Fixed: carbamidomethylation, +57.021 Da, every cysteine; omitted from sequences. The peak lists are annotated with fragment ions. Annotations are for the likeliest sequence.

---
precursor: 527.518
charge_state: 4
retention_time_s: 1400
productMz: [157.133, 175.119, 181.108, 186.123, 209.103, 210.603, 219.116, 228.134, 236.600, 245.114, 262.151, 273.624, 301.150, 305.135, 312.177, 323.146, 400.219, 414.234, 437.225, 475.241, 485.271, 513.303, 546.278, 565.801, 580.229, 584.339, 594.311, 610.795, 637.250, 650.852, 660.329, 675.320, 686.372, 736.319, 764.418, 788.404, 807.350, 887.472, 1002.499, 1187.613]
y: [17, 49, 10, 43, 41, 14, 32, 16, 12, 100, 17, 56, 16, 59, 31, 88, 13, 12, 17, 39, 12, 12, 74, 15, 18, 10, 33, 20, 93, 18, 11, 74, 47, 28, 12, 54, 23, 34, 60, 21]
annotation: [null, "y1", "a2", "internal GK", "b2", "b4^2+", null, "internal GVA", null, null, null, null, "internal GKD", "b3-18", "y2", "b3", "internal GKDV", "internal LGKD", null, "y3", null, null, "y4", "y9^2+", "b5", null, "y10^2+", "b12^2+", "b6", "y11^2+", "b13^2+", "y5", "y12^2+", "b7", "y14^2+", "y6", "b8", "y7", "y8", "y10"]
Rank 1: HANPCGVALGKDVLEAYHR (prob. 99%)
Mods: only the fixed ones; Formula: C91H143N29O27S; Calculated mass: 2106.0429 Da; Matched intensity: 79%; Organism: Aliivibrio salmonicida; Observed mass: 2106.043 Da; Order taken from the database: H1-A2

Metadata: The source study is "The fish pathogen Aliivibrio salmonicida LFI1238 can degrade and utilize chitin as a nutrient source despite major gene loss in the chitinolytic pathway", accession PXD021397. Source species: Aliivibrio salmonicida LFI1238. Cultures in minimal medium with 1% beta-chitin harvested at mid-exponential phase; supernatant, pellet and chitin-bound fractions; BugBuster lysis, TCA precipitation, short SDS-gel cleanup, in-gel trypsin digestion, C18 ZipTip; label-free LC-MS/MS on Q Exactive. Sample conditions: strain: LFI1238; medium: minimal medium with 1% beta-chitin as sole carbon source; time: mid-exponential phase. Digestion protease: trypsin. The instrument was Q Exactive, and the fragmentation method was HCD.